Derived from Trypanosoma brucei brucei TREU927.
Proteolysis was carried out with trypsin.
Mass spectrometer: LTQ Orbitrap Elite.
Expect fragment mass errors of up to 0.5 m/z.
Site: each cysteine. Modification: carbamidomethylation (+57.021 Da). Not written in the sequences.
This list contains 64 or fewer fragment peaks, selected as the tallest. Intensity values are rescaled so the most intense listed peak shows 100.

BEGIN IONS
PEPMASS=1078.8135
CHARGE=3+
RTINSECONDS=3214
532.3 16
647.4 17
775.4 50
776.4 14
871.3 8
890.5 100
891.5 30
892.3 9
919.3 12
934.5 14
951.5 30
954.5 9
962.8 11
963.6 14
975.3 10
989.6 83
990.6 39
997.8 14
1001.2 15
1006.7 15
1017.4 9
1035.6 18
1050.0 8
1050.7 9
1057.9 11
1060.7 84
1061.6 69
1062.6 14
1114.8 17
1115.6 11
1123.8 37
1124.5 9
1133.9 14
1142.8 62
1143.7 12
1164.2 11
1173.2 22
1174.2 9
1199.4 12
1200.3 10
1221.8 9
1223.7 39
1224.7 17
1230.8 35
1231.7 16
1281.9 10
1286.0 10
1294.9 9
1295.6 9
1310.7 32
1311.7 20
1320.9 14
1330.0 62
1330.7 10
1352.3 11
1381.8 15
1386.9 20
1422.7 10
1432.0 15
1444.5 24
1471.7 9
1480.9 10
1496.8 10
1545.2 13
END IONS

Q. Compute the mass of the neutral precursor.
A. Using (m/z − 1.00728) × 3, the mass is 3233.419 Da.

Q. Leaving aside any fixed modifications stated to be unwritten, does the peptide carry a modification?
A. Yes, list oxidation on M14.

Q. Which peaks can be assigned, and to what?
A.
| m/z | ion |
|---|---|
| 532.3 | y5 |
| 647.4 | y6 |
| 775.4 | y8 |
| 890.5 | y9 |
| 989.6 | y10 |
| 1060.7 | y11 |
| 1223.7 | y12 |
| 1310.7 | y13 |
| 1381.8 | y14 |
| 1496.8 | y15 |
| 1142.8 | y21(2+) |
| 1330.0 | y24(2+) |
| 1386.9 | y25(2+) |
| 1444.5 | y26(2+) |
| 951.5 | b8 |
| 1006.7 | b17(2+) |
| 1123.8 | b19(2+) |
| 1173.2 | b20(2+) |
| 1230.8 | b21(2+) |
| 1294.9 | b23(2+) |
| 1352.3 | b24(2+) |
| 1480.9 | b27(2+) |
| 1164.2 | b20-H2O(2+) |
| 1221.8 | b21-H2O(2+) |
| 1471.7 | b27-H2O(2+) |
| 1001.2 | y19(2+) or y27(3+) |
| 776.4 | y8 13C |
| 891.5 | y9 13C |
| 990.6 | y10 13C |
| 1061.6 | y11 13C |
| 1224.7 | y12 13C |
| 1311.7 | y13 13C |

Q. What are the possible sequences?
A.
* SFIDNPYNPWKDNM[Oxidation]DASYAVDGADGTVQK (secure)

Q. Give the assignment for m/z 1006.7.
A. m/z 1006.7 corresponds to b17(2+), i.e. the first 17 residues (SFIDNPYNPWKDNMDAS), charge 2+.